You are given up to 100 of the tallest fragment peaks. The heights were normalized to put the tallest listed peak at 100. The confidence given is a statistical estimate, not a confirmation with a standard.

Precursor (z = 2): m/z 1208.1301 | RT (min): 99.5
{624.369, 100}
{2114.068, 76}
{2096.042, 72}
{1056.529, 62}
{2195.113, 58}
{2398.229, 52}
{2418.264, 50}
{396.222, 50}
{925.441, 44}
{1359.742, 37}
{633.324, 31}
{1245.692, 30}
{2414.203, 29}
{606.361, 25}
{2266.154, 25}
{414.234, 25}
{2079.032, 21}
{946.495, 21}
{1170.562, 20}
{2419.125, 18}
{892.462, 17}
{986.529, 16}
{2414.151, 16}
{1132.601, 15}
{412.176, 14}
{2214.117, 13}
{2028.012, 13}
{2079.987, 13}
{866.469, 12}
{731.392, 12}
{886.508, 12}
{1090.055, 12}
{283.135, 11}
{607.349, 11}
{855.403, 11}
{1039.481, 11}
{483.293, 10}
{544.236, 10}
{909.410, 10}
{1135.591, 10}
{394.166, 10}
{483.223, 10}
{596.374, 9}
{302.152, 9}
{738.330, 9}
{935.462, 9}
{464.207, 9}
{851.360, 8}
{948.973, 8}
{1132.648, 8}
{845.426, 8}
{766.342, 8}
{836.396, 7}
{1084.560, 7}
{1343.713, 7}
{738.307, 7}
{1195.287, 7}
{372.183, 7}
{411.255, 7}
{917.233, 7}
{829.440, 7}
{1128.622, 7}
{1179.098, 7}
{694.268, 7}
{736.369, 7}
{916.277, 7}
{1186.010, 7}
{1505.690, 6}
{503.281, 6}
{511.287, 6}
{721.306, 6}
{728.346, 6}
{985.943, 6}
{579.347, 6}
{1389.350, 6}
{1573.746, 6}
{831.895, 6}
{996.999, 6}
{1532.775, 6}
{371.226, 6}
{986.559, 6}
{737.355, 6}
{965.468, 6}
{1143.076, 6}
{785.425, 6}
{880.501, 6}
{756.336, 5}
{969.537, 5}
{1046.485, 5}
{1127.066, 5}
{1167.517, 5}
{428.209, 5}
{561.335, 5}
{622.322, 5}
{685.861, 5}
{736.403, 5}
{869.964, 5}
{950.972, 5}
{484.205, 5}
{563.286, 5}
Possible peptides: {"NVSLPLPYTFLNPNNVENSVAL": "90%"}
Mods: none; Elemental formula: C110H171N27O34; Calculated mass: 2414.2482 Da; Share of listed intensity explained: 47%; Bonds covered: 10 of 21; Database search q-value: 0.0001; Protein: Hydroperoxide isomerase ALOXE3-like (LOC115202304, A0A674A1U4)
Fragment annotation:
y5: 503.281
y7: 731.392
y8: 845.426
y10: 1056.529
y11: 1170.562
b4: 414.234
b5: 511.287
b6: 624.369
b10: 1132.601
b11: 1245.692
b12: 1359.742
b19: 2114.068
y4-H2O: 371.226
b3-H2O: 283.135
b4-H2O: 396.222
b6-H2O: 606.361
b6-NH3: 607.349
b8-H2O: 866.469
b19-H2O: 2096.042
b20-H2O: 2195.113
b21-H2O: 2266.154
a5: 483.293
a6: 596.374
int. PYTFL: 622.322
int. PYTFLN: 736.369

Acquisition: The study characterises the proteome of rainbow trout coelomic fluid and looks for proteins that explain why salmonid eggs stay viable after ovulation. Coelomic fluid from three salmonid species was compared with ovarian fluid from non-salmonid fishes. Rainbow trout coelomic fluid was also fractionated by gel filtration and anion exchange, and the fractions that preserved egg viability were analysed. Enzyme used for proteolysis: trypsin. The mass spectrometer used for acquisition was timsTOF Pro.